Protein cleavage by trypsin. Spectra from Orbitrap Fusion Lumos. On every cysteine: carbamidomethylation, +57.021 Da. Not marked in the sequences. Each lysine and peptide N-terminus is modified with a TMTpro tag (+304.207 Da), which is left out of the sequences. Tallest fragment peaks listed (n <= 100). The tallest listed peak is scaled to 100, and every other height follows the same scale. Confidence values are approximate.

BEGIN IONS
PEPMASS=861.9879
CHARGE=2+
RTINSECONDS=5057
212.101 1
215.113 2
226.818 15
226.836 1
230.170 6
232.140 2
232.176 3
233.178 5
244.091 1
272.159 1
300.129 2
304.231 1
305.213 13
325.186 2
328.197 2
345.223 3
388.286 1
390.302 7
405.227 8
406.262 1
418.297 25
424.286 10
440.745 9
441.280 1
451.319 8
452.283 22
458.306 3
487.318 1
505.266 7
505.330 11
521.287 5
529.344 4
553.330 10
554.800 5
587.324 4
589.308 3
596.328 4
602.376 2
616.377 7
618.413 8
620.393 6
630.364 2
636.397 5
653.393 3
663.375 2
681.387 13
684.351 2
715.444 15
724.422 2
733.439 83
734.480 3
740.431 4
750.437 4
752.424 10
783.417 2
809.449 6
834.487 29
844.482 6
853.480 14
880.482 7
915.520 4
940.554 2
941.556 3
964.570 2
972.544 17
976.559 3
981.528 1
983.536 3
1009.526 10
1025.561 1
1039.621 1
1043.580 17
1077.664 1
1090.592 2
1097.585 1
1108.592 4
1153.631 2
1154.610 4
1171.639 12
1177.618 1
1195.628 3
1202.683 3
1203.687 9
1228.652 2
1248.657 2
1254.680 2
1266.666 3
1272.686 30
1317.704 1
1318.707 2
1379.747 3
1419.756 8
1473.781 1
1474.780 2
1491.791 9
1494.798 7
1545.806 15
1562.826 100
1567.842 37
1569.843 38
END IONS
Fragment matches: 232.140 (y(2) +GR); 529.344 (y(5) +LLA); 740.431 (y(7) +PN); 940.554 (y(9) +SL); 1039.621 (y(10) +V); 1202.683 (y(11) +Y); 1317.704 (y(12) +D); 406.262 (b(1) +T); 521.287 (b(2) +D); 684.351 (b(3) +Y); 783.417 (b(4) +V); 983.536 (b(6) +SL); 215.113 (y(2)-NH3); 853.480 (precursor-NH3^2+); 305.213 (cleaved tag); 941.556 (y(9) M+1)
Interpretation: TDYVSLPNLLAGR (confidence 85%)
Modifications: only the fixed ones
Formula: C71[13C]7H128N18[15N]2O23
Theoretical neutral mass: 1721.9637 Da
Cleavages seen: 7 of 12